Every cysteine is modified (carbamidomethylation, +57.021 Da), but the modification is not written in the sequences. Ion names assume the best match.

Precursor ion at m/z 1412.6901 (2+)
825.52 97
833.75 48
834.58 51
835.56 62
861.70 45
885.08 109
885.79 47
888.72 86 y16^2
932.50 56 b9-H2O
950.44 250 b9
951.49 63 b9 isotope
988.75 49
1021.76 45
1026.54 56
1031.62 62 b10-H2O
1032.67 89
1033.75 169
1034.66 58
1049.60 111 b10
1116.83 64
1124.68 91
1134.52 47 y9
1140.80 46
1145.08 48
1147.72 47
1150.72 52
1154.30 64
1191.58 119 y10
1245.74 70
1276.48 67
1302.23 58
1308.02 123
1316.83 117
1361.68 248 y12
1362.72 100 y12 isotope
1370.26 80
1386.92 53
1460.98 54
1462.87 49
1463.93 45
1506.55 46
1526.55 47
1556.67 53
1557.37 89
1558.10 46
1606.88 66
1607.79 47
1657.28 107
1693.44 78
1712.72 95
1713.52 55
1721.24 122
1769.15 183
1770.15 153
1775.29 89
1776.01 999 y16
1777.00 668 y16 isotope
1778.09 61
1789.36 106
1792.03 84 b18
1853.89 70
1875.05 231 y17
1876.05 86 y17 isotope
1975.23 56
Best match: VDSTEGVYVVPAFVGLGTPYWDSEAR[Label:13C(6)15N(4)] (90%)
Mods: a heavy SILAC label on R26
Calculated monoisotopic mass: 2823.3631 Da
Error: +0.9 ppm
Share of listed intensity explained: 47%
Bonds covered: 6 of 25
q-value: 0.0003
From protein: Glycerol kinase (glpK, A6QGJ8)
Location: 335-360
Measured neutral mass: 2823.366 Da
Order not shown by the fragments: V1-V9, P11-V14, G15-L16, P19-R26

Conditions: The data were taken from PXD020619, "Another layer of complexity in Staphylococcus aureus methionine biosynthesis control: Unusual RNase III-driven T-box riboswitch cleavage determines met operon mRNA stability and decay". Species sampled: Staphylococcus aureus subsp. aureus str. Newman. Sample conditions: strain: Newman; material: cells; medium: chemically defined medium without methionine; treatment: methionine addition after methionine deprivation; dose: 10 mM methionine. Proteolysis was carried out with trypsin. Low-resolution MS/MS; allow 0.5 m/z on fragment masses.